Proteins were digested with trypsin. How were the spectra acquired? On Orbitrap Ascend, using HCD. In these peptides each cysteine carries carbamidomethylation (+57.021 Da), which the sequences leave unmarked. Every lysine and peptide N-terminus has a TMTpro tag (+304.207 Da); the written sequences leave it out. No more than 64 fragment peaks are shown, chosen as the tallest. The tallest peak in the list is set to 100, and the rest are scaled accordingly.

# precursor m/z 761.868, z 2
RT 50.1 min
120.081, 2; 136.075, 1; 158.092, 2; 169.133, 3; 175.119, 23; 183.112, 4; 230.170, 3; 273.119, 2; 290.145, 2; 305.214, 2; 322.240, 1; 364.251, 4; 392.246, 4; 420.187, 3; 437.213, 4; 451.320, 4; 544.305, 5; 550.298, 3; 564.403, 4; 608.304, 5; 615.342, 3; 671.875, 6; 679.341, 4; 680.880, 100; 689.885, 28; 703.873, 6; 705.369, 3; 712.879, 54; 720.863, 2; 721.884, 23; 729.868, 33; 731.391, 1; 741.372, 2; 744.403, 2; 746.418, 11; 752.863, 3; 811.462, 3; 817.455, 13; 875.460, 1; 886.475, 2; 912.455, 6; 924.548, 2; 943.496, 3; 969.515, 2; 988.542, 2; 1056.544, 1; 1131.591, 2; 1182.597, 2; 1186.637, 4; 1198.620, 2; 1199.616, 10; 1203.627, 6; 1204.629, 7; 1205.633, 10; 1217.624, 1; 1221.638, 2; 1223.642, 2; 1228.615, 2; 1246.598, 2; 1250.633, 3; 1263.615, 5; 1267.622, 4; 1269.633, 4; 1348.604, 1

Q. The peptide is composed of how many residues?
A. The peptide has 10 residues.

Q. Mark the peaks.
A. y1 (175.119); y2 (290.145); y3 (437.213); y4 (550.298); y6 (746.418); y7 (817.455); b1 (392.246); b9 (1348.604); y1-NH3 (158.092); y2-NH3 (273.119); y3-NH3 (420.187); y8-H3PO4 (886.475); b3-H3PO4 (608.304); b4-H3PO4 (679.341); b6-H3PO4 (875.460); b7-H3PO4 (988.542); b9-H3PO4 (1250.633); a1 (364.251); parent-H3PO4²⁺ (712.879); parent-CH4SO²⁺ (729.868); parent-H2O²⁺ (752.863); Imm-F (120.081); cleaved tag (305.214)

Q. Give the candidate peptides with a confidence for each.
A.
1. SM(ox)S(ph)APVIFDR	almost certain, 98%

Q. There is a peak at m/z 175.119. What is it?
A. What appears at m/z 175.119 is y1, namely the last residue (R), charge 1+.